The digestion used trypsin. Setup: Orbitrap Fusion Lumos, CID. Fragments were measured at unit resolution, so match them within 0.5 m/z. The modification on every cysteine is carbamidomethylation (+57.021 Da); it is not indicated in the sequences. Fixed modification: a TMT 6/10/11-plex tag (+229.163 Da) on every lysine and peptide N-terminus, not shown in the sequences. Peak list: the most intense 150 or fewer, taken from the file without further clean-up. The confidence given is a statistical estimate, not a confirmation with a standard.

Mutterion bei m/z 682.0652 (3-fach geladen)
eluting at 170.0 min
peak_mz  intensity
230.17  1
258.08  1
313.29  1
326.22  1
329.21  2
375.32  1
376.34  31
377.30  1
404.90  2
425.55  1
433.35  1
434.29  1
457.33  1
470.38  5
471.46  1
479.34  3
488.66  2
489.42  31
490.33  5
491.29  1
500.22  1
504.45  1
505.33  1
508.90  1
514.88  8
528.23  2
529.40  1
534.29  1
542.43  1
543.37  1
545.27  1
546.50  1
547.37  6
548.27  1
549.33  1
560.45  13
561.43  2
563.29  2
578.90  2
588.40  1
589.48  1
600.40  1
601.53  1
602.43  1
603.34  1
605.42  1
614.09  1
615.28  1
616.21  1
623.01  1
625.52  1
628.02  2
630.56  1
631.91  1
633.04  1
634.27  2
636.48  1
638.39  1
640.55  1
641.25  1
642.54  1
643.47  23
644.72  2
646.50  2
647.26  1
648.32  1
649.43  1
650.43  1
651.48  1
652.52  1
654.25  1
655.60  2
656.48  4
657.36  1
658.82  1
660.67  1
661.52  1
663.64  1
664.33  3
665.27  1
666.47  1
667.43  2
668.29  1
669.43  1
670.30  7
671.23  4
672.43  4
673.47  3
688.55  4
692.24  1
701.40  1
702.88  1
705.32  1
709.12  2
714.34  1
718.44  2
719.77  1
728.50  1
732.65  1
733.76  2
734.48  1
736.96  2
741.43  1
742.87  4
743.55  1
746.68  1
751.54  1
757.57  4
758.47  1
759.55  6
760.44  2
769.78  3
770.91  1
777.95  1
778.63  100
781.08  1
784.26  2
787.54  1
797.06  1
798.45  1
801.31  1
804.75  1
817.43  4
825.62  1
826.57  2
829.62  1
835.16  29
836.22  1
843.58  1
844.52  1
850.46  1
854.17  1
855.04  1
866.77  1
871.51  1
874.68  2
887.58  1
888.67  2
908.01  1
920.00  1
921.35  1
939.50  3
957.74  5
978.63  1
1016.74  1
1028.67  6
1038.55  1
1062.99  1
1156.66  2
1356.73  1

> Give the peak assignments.
778.63  b13²⁺
376.34  y1
489.42  y2
835.16  b14²⁺
643.47  b10²⁺
560.45  y3
514.88  b8²⁺
759.55  y5
1028.67  b8
957.74  b7
490.33  y2 isotope
470.38  b7-H2O²⁺
656.48  b4
757.57  b5
688.55  y4
479.34  b7²⁺
888.67  y6
561.43  y3 isotope
760.44  y5 isotope
377.30  y1 isotope
657.36  b4 isotope
758.47  b5 isotope

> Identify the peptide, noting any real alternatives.
NQALTSLAQEAQALK
Est. probability: 99%

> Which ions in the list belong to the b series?
b4, b5, b7, b8, b10, b13 and b14.

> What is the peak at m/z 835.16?
The signal at m/z 835.16 corresponds to b14²⁺, namely the first 14 residues (NQALTSLAQEAQAL), charge 2+.

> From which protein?
Protein Hook homolog 2 (HOOK2, Q96ED9), residues 280 to 294.

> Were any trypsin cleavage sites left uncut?
None present.